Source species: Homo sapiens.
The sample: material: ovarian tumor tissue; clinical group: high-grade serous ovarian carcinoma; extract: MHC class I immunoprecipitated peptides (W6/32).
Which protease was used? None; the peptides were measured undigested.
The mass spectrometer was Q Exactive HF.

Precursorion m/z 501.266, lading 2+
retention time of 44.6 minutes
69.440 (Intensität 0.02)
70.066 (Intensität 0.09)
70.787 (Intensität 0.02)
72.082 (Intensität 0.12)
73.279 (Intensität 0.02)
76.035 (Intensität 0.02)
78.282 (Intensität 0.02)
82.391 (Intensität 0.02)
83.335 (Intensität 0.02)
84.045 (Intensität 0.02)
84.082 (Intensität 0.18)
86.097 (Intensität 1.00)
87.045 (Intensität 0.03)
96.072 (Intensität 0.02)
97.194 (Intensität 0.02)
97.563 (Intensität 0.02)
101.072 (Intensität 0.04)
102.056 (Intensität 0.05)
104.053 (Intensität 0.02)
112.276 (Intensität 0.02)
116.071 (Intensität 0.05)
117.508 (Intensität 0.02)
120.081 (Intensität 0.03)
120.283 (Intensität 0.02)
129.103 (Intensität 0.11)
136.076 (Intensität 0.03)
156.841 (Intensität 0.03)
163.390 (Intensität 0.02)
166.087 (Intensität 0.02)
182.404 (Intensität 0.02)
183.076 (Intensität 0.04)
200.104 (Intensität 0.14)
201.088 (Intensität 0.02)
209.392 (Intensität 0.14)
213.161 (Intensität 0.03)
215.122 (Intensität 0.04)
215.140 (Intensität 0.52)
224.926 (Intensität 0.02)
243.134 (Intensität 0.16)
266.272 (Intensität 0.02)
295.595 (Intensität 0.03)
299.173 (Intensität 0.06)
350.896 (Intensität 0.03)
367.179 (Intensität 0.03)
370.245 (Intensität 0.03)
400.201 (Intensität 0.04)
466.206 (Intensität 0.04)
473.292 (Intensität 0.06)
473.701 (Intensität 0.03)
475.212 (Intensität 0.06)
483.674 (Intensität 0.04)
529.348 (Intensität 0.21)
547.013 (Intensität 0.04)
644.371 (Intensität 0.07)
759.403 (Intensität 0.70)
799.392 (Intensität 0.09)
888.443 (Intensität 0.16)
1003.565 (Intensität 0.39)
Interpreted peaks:
ion	m/z
V immonium	72.082
E-H2O immonium	84.045
L/I immonium	86.097
E immonium	102.056
int(VI)	213.161
a2	215.140
b2	243.134
b7 2+	400.201
y5	529.348
y6	644.371
y7	759.403
b7	799.392
y8	888.443
Candidate: LEDDARVIA
Match confidence: 99%
Mods: none; Theoretical neutral mass: 1000.5189 Da; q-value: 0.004; Protein match: ATP synthase subunit C lysine N-methyltransferase (ATPSCKMT, Q6P4H8); Location: 177-185; Protein's organism: Homo sapiens